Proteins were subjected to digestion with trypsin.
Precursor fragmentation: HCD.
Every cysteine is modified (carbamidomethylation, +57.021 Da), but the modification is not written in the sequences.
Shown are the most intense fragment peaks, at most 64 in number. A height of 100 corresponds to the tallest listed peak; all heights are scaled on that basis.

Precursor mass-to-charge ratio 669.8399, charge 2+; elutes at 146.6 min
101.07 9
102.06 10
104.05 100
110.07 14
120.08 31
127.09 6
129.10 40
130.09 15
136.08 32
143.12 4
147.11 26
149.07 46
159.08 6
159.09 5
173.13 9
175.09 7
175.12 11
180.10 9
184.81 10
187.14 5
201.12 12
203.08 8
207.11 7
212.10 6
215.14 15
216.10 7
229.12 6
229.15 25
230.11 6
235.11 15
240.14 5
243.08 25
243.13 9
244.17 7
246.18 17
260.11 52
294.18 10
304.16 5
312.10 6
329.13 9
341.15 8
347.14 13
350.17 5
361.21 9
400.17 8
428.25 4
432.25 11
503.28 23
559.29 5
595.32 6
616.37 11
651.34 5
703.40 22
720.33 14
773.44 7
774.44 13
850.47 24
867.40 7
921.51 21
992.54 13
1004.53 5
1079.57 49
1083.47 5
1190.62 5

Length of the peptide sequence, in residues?
13 residues in total.

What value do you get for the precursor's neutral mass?
1337.665 Da, obtained as 2 × (m/z − 1.00728).

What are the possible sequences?
1. MQSAAFSIAADVK - firm, 99%

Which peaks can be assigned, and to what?
y(1) at 147.11, y(2) at 246.18, y(3) at 361.21, y(4) at 432.25, y(5) at 503.28, y(6) at 616.37, y(7) at 703.40, y(8) at 850.47, y(9) at 921.51, y(10) at 992.54, y(11) at 1079.57, b(2) at 260.11, b(3) at 347.14, y(1)-H2O at 129.10, y(1)-NH3 at 130.09, y(2)-NH3 at 229.15, y(12)-H2O^2+ at 595.32, b(2)-NH3 at 243.08, b(3)-H2O at 329.13, b(4)-H2O at 400.17, internal SA at 159.08, internal SI-CO at 173.13, internal SI at 201.12, internal FS-CO at 207.11, internal SAA-H2O at 212.10, internal QS at 216.10, internal SAA at 230.11, internal FS at 235.11, imm Q at 101.07, imm M at 104.05, imm F at 120.08